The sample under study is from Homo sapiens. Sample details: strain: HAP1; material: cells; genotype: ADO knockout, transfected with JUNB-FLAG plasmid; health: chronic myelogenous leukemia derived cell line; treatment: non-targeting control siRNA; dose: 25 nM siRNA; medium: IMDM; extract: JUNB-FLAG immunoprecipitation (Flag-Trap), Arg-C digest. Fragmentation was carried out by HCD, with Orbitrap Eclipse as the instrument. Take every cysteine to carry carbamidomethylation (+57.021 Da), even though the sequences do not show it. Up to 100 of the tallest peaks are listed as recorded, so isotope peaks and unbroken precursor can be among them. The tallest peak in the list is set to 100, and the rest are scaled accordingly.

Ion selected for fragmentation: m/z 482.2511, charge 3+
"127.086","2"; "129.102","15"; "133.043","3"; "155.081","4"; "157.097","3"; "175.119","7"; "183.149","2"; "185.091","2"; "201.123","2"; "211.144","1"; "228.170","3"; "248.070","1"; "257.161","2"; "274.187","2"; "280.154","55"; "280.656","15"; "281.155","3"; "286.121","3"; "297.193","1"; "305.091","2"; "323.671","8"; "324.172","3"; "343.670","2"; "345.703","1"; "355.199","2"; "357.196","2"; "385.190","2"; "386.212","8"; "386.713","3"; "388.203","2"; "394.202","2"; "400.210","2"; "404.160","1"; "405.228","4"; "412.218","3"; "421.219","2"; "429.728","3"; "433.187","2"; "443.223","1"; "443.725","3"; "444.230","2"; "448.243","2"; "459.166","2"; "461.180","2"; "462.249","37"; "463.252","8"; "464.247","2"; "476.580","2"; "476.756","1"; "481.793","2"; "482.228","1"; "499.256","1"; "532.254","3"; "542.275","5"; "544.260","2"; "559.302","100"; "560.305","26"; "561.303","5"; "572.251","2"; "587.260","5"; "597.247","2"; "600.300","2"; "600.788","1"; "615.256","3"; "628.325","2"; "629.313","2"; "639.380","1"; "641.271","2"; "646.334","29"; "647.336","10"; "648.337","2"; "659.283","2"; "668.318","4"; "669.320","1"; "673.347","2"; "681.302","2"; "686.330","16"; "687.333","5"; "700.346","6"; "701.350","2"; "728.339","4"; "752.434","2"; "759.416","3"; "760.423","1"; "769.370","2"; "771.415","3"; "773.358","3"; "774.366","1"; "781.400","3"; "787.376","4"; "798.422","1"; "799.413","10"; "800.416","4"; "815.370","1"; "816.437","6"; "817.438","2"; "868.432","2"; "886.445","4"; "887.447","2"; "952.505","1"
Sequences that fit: {"VKCSGPGLSPGMVR": "very strong"}
Mods: only the fixed ones
Chemical formula: C60H105N19O18S2
Mass error: -0.8 ppm
Cleavages seen: 11 of 13
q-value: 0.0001
Species: Homo sapiens
Neutral mass: 1443.731 Da
Ion assignments: y1 = 175.119 | y2 = 274.187 | y3 = 405.228 | y4 = 462.249 | y5 = 559.302 | y5++ = 280.154 | y6 = 646.334 | y6++ = 323.671 | y7 = 759.416 | y8 = 816.437 | b2 = 228.170 | b3 = 388.203 | b5 = 532.254 | b6 = 629.313 | b7 = 686.330 | b7++ = 343.670 | b8 = 799.413 | b8++ = 400.210 | b9 = 886.445 | b9++ = 443.725 | y2-NH3 = 257.161 | y5-NH3 = 542.275 | y6-H2O = 628.325 | y8-H2O = 798.422 | y9-H2O++ = 448.243 | y10-H2O = 952.505 | y10-H2O++ = 476.756 | b2-NH3 = 211.144 | b7-H2O = 668.318 | b8-H2O = 781.400 | b9-H2O = 868.432 | a8 = 771.415 | precursor-NH3+++ = 476.580 | GP-CO internal = 127.086 | GP internal = 155.081 | SP-CO internal = 157.097 | SP internal = 185.091 | LS internal = 201.123 | CS internal = 248.070 | PGM internal = 286.121 | CSG internal = 305.091 | PGLS internal = 355.199 | PGMV internal = 385.190 | KCSG internal = 433.187 | immonium C(cam) = 133.043 | y5++ M+1 = 280.656 | y5++ M+2 = 281.155 | y6++ M+1 = 324.172 | b9++ M+1 = 444.230 | y4 M+1 = 463.252 | y5 M+1 = 560.305 | y5 M+2 = 561.303 | y6 M+1 = 647.336 | y6 M+2 = 648.337 | b7-H2O M+1 = 669.320 | b7 M+1 = 687.333 | y7 M+1 = 760.423 | b8 M+1 = 800.416 | y8 M+1 = 817.438 | b9 M+1 = 887.447